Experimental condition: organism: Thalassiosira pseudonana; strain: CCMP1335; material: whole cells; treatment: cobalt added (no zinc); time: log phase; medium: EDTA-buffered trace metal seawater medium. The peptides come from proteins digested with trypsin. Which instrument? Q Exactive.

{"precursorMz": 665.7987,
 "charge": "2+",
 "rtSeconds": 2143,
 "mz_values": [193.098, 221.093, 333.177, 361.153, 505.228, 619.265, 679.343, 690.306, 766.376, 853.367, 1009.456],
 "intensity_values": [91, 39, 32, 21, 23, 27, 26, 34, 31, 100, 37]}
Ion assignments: 333.177 y3 | 505.228 y5 | 619.265 y6 | 690.306 y7 | 853.367 y8 | 1009.456 y10 | 221.093 b2 | 361.153 b4-18 | 193.098 a2
Assignment: GYTGVYANGDGEK
Probability: 0.99
Next best: none
Mods: none
Chemical formula: C57H83N15O22
Share of listed intensity explained: 88%
Bond coverage: 7 of 12
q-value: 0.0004
Protein match: Aliphatic amidase (THAPSDRAFT_22473, B8C0K1)
Position in protein: 285-297
Measured neutral mass: 1329.583 Da
Order taken from the database: G1-Y2, G4-V5, G9-D10, G11-K13